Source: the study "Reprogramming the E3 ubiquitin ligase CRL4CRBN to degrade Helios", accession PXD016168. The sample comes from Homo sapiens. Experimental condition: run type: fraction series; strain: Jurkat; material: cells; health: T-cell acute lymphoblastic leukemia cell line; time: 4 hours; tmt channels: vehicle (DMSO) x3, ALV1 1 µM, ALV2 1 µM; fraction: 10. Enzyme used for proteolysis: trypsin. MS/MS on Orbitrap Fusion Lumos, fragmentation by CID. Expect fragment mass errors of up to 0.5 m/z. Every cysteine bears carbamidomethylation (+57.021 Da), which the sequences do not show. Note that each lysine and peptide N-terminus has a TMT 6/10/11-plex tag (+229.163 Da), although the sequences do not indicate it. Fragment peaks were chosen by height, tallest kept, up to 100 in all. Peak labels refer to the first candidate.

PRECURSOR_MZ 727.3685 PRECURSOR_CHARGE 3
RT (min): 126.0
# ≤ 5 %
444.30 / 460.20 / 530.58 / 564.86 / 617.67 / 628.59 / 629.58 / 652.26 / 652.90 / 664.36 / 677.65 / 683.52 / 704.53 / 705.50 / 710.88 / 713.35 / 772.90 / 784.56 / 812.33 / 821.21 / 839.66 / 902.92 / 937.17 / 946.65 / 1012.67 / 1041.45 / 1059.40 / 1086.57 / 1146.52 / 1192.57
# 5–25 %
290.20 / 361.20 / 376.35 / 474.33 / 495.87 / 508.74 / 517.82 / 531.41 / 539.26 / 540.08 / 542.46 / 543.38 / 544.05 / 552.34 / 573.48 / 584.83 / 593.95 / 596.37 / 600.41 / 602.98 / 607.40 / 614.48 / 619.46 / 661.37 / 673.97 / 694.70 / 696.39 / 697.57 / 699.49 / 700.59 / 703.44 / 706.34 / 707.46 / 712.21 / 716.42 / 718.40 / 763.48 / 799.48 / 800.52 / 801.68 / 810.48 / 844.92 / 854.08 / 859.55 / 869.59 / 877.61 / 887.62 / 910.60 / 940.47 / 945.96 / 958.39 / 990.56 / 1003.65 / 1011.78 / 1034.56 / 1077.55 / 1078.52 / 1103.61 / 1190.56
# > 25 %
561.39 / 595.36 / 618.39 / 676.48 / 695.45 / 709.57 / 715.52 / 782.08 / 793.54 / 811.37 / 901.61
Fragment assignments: y2+ +DR = 290.20, y3+ +A = 361.20, y4+ +I = 474.33, y5+ +S = 561.39, y6+ +G = 618.39, y8+ +QL = 859.55, y10+ +DE = 1103.61, y10++ = 552.34, y11+ +S = 1190.56, y13++ +NI = 709.57, b3+ +M(ox)MV = 607.40, b4+ +G = 664.36, b5+ +V = 763.48, b6+ +N = 877.61, b7+ +I = 990.56, b7++ = 495.87, b8+ +S = 1077.55, b9+ +D = 1192.57, b10++ +E = 661.37, b12++ +QL = 782.08, b13++ +G = 810.48, b14++ +S = 854.08, b15++ +I = 910.60, b16++ +A = 945.96, y6-H2O+ = 600.41, b15-H2O++ = 901.61, y6+ isotope = 619.46, b8+ isotope = 1078.52
Proposed peptide: M(ox)MVGVNISDEQLGSIADR
Confidence: 65%
Lower-ranked matches: MM(ox)VGVNISDEQLGSIADR - 30%
Source protein: Calcineurin B homologous protein 1 (CHP1, Q99653)
Residues: 141-158
Measured neutral mass: 2179.084 Da